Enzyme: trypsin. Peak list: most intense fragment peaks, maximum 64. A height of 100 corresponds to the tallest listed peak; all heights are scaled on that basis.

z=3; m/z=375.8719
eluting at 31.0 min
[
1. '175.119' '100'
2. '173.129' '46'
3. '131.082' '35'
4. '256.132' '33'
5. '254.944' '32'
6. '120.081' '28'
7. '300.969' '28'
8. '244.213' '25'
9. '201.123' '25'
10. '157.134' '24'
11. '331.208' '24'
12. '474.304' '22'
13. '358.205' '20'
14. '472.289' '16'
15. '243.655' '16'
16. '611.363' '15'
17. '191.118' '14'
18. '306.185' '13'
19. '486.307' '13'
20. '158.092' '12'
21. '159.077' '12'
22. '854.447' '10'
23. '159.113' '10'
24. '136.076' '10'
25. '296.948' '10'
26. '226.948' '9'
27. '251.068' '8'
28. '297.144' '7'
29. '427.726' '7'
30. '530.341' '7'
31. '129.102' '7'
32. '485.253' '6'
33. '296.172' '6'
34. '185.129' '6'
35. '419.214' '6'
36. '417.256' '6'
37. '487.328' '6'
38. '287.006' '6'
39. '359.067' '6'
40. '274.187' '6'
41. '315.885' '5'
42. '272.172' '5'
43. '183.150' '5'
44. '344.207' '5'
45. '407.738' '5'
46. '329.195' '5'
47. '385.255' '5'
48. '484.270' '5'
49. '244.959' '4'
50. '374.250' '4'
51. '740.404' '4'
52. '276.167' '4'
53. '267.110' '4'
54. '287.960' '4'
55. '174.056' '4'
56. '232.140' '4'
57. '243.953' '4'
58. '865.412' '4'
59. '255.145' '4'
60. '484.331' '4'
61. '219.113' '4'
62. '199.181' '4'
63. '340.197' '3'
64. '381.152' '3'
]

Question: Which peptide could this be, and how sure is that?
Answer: SAINEHVSLR
P(correct): 99%
Runners-up: none found

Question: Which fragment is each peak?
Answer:
- 131.082: a2
- 158.092: y1-NH3
- 159.077: b2
- 175.119: y1
- 306.185: y5(2+)
- 358.205: y3-NH3
- 381.152: internal NEH
- 419.214: y7-NH3(2+)
- 427.726: y7(2+)
- 474.304: y4
- 484.270: y8(2+)
- 611.363: y5
- 740.404: y6
- 854.447: y7

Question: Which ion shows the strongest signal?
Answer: m/z 175.119 is labelled y1, which refers to the last residue (R), charge 1+.

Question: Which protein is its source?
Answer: Nuclear pore complex protein (PTSG_05584, F2UBM3, Salpingoeca rosetta), residues 822 to 831.

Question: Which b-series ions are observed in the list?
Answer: b2.